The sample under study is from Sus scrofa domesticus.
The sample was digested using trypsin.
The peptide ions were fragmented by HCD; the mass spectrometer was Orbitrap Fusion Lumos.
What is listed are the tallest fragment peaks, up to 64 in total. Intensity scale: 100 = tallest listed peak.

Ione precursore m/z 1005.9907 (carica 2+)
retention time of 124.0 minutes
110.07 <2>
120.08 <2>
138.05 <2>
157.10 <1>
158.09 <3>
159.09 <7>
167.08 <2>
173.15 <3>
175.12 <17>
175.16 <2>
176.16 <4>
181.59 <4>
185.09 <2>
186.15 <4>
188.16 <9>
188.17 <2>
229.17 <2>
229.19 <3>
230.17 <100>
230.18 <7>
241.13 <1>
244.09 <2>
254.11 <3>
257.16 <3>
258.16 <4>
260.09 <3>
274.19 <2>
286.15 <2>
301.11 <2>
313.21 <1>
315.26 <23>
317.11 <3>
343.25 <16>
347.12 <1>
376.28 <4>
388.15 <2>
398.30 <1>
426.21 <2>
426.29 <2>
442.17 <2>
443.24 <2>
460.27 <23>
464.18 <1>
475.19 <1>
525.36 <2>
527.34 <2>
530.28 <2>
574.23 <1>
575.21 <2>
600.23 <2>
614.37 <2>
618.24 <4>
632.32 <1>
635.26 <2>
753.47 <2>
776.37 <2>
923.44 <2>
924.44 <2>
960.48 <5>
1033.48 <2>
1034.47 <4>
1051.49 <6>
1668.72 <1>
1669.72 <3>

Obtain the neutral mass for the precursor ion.
Applying (m/z − 1.00728) × 2 yields 2009.967 Da.

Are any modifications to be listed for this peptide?
Yes. Modification entry: a TMT 6/10/11-plex tag on the N-terminus.

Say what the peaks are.
120.08 → immonium F
158.09 → y1-NH3
159.09 → immonium W
175.12 → y1
230.17 → whole tag
257.16 → y2-NH3
260.09 → int(SGD)
274.19 → y2
301.11 → int(GDQ)
315.26 → a1
317.11 → int(GSGD)
343.25 → b1
347.12 → int(SSGD)
388.15 → int(SGDQ)
443.24 → y3-NH3
460.27 → y3
527.34 → b3
614.37 → b4
632.32 → y5
776.37 → y7
923.44 → y8
924.44 → y8 isotope
960.48 → b8
1033.48 → y9-H2O
1034.47 → y9-NH3
1051.49 → y9
1668.72 → y16

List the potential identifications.
1) (+229.16)-LPSSSSGDQFGSGDWVR	99%

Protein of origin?
Beta-sarcoglycan (SGCB, B0FMQ4), residues 269 to 285 (other genes whose proteins hold it: 8).